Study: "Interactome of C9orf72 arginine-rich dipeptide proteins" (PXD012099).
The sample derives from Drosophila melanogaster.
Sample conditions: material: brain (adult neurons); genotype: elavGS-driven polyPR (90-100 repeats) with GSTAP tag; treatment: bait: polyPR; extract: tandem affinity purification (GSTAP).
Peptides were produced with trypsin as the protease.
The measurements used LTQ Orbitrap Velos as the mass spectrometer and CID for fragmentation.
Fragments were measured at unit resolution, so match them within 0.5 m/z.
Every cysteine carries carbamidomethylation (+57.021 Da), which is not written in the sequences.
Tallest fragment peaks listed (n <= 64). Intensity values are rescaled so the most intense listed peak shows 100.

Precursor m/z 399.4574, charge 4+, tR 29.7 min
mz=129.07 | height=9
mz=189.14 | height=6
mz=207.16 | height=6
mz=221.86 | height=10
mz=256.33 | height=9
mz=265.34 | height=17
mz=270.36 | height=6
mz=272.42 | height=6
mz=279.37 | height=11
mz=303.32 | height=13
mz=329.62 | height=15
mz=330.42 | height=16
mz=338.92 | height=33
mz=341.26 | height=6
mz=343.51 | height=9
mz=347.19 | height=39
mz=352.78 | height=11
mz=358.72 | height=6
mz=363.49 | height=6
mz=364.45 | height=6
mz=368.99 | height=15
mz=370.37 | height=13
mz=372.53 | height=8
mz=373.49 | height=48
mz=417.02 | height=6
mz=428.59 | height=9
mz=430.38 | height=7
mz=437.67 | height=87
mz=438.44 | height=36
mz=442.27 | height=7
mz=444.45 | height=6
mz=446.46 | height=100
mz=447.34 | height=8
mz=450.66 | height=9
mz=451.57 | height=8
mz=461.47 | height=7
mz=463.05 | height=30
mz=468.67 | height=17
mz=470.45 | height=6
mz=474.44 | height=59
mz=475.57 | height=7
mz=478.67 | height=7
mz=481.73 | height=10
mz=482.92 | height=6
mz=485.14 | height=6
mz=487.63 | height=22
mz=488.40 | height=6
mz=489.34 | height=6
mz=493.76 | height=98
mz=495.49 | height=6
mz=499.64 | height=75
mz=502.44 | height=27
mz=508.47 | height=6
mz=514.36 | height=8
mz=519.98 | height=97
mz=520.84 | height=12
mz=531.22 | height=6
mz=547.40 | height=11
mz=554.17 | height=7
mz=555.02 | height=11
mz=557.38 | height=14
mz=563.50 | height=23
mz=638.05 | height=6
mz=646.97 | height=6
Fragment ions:
y1-H2O 129.07
b5^2+ 279.37
y2 303.32
y5^2+ 338.92
y8^3+ 347.19
b6^2+ 352.78
y7^2+ 446.46
b4 470.45
y12^3+ 499.64
y8^2+ 519.98
y4 547.40
b5 557.38
y9^2+ 563.50
b11^2+ 646.97
Peptide: VKELSFQSEEDRK (very strong, 98%)
Chemical formula: C68H111N19O25
Precursor mass error: +0.4 ppm
Explained intensity: 37%
Bonds covered: 7 of 12
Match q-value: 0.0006
Order not fixed by the main ion series: K2-L4, Q7-S8, E10-D11, R12-K13